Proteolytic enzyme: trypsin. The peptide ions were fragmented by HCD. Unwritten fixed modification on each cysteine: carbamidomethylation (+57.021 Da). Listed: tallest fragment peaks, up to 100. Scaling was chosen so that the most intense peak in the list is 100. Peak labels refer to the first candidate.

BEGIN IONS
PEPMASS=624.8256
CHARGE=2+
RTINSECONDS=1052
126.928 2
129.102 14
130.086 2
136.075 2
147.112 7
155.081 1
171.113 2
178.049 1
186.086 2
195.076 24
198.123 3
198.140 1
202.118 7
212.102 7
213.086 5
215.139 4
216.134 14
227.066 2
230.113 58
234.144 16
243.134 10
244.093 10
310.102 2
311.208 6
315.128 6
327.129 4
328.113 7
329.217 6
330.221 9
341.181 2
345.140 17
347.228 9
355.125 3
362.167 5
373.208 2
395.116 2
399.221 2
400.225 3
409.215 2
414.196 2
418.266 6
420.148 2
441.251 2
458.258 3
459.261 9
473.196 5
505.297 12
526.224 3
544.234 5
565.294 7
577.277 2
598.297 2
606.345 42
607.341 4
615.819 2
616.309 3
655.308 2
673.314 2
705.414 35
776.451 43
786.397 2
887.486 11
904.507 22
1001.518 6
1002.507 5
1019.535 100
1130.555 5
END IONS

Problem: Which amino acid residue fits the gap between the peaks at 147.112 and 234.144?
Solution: Delta = 87.032; match: serine (S) (residue mass 87.032).

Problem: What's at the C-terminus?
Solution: It is lysine (K).

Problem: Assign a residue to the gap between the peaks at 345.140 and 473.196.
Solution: Observed 128.056, residue mass 128.059, matched to glutamine (Q).

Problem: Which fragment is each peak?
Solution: 147.11 = y1, 234.14 = y2, 347.23 = y3, 418.27 = y4, 505.30 = y5, 606.35 = y6, 705.41 = y7, 776.45 = y8, 904.51 = y9, 1019.54 = y10, 230.11 = b2, 345.14 = b3, 473.20 = b4, 544.23 = b5, 129.10 = y1-H2O, 130.09 = y1-NH3, 216.13 = y2-H2O, 329.22 = y3-H2O, 887.49 = y9-NH3, 1001.52 = y10-H2O, 1002.51 = y10-NH3, 1130.56 = y11-NH3, 565.29 = y11-H2O++, 212.10 = b2-H2O, 213.09 = b2-NH3, 327.13 = b3-H2O, 328.11 = b3-NH3, 526.22 = b5-H2O, 202.12 = a2, 615.82 = p-H2O++, 616.31 = p-NH3++, 171.11 = internal-AV, 244.09 = internal-QD, 315.13 = internal-DQA, 373.21 = internal-TSAL, 414.20 = internal-DQAV

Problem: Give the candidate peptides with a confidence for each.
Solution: TQDQAVTSALSK
Certainty: high, 99%

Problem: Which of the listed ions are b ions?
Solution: b2, b3, b4 and b5.